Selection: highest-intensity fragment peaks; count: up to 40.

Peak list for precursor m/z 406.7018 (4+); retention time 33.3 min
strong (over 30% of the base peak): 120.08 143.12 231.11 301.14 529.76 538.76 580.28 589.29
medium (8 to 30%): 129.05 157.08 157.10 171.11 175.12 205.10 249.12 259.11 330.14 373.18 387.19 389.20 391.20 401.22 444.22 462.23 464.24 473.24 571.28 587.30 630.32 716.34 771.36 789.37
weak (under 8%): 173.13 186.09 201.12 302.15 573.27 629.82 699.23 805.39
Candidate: EFAVTMRPTEASER (99%)
Theoretical neutral mass: 1622.7723 Da; Error: +3.6 ppm; Share of listed intensity explained: 74%; Protein match: Docking protein 2 (DOK2, O60496); Location: 150-163; Organism: Homo sapiens; Measured neutral mass: 1622.778 Da
What each peak is:
y10-H2O^2+: 580.28
y10^2+: 589.29
internal-AV-CO: 143.12
F immonium: 120.08
y9-H2O^2+: 529.76
y9^2+: 538.76
y1: 175.12
y4: 462.23
y8-H2O^2+: 464.24
y4-H2O: 444.22
a2: 249.12
internal-AV: 171.11
y3: 391.20
y8^2+: 473.24
b3-H2O: 330.14
b2-H2O: 259.11
y7-H2O: 771.36
y3-H2O: 373.18
internal-TMR: 389.20
b13-H2O^2+: 716.34
y11-H2O^2+ isotope: 630.32
y7: 789.37
y5-H2O: 573.27
internal-VT-CO: 173.13
internal-VT: 201.12
y11-H2O^2+: 629.82

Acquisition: Organism of origin: Homo sapiens. The peptides result from digestion with trypsin. The fragments were produced by HCD.